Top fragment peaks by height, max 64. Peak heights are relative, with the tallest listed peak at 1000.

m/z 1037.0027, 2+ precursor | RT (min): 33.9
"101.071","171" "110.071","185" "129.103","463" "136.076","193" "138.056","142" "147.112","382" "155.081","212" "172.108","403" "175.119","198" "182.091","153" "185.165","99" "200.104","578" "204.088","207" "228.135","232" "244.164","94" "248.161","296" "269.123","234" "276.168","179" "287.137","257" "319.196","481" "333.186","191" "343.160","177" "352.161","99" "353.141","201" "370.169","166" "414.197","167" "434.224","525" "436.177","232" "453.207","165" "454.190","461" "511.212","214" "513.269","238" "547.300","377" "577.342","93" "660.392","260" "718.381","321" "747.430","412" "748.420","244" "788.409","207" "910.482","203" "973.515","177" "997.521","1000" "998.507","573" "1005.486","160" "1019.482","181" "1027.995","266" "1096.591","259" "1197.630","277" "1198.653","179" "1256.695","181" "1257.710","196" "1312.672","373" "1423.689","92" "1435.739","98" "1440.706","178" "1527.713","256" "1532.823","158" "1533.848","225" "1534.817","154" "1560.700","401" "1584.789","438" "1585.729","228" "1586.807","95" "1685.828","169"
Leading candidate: QASTTGSQDTVSYSLLDATK (confidence 99%)
Modified residues: none
Theoretical neutral mass: 2071.9910 Da
Intensity explained: 52%
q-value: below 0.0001
Peak labels: 101.071 a1 | 129.103 y1-H2O | 136.076 Y immonium | 147.112 y1 | 172.108 a2 | 182.091 b2-H2O | 200.104 b2 | 248.161 y2 | 269.123 b3-H2O | 287.137 b3 | 319.196 y3 | 370.169 b4-H2O | 434.224 y4 | 547.300 y5 | 660.392 y6 | 747.430 y7 | 910.482 y8 | 997.521 y9 | 1027.995 precursor-H2O++ | 1096.591 y10 | 1197.630 y11 | 1312.672 y12 | 1423.689 y13-NH3 | 1440.706 y13 | 1584.789 y15 | 1685.828 y16

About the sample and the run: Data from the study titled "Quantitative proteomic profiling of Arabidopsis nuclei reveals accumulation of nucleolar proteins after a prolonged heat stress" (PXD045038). Sample from Arabidopsis thaliana. Conditions of this sample: strain: Col-0; material: seedling nuclei; time: 15-day-old seedlings; medium: MS medium with 1% sucrose; extract: nuclear protein extract. Protease: trypsin. Source instrument: Q Exactive Plus.